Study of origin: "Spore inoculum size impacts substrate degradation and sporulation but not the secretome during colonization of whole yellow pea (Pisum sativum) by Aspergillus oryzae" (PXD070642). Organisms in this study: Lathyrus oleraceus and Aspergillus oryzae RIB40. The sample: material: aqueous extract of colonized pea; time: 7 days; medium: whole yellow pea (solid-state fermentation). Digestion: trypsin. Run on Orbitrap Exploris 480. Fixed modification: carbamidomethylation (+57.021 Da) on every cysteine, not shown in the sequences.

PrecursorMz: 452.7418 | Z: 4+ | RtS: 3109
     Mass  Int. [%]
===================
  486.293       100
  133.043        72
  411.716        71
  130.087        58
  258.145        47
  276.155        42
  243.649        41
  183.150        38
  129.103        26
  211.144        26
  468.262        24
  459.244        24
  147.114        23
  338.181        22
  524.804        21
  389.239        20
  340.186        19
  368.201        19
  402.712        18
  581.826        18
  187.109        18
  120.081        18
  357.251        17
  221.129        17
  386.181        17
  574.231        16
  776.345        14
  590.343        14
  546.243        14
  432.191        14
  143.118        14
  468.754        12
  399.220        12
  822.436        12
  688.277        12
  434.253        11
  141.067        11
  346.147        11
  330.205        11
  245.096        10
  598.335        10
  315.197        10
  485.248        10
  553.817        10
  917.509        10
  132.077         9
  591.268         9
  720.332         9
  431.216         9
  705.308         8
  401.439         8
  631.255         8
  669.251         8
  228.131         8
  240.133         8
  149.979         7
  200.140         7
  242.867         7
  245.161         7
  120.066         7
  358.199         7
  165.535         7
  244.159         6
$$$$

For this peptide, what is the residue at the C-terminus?
It is lysine (K).

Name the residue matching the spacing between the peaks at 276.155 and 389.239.
The distance between the peaks is 113.084, which fits the residue mass of leucine or isoleucine (L/I), 113.084.

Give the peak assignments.
147.114 y1, 276.155 y2, 389.239 y3, 486.293 y4, 243.649 y4^2, 386.181 b3, 485.248 b4, 598.335 b5, 368.201 b6^2, 822.436 b7, 411.716 b7^2, 468.262 b8^2, 524.804 b9^2, 581.826 b11^2, 129.103 y1-H2O, 130.087 y1-NH3, 258.145 y2-H2O, 402.712 b7-H2O^2, 917.509 b8-H2O, 221.129 a2, 183.150 internal PI-CO, 211.144 internal PI, 338.181 internal IHS, 340.186 internal PIE, 120.081 immonium F, 133.043 immonium C(cam)

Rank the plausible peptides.
TFHVIHSILGGCPIEK (prob. 99%)